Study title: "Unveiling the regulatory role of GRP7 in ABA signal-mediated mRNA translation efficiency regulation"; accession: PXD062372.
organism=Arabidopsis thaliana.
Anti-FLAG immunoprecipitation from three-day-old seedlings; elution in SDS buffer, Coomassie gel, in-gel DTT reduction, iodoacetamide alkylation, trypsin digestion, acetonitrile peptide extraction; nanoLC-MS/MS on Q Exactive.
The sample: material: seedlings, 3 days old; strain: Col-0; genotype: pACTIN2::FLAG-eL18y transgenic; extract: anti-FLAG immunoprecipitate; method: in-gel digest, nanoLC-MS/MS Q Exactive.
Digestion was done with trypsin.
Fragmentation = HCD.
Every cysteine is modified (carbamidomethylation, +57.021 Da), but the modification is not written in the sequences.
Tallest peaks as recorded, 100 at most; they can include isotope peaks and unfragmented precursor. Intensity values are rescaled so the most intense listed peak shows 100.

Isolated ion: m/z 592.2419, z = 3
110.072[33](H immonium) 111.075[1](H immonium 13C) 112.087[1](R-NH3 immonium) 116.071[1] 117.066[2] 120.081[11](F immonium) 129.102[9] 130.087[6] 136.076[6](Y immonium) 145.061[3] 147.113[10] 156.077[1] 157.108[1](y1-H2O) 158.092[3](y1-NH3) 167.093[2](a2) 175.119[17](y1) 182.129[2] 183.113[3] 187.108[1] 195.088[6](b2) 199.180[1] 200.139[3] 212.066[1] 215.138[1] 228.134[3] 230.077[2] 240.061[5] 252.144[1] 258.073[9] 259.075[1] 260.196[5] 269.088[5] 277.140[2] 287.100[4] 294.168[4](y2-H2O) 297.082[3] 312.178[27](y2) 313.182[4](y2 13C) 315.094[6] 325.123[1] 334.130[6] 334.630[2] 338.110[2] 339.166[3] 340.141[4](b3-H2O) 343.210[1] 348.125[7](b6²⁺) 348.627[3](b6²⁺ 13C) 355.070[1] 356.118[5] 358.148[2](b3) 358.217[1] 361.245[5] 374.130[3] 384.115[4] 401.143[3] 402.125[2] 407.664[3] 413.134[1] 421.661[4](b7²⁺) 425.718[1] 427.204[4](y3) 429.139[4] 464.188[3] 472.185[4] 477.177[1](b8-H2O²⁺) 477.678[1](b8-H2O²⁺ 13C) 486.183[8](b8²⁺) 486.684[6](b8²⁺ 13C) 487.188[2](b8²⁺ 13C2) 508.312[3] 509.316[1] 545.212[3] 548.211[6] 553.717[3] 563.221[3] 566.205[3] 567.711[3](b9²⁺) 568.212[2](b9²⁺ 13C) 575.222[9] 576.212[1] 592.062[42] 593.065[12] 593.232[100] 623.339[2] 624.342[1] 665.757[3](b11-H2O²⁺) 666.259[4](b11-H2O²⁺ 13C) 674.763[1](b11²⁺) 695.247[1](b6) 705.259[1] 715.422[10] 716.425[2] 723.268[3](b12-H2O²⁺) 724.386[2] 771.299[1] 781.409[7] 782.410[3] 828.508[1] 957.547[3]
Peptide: HGYIGEFEYVDDHR with a calcium ion in place of two protons (+37.947 Da) (unlocalised)
Est. probability: 90%
Precursor neutral mass: 1773.704 Da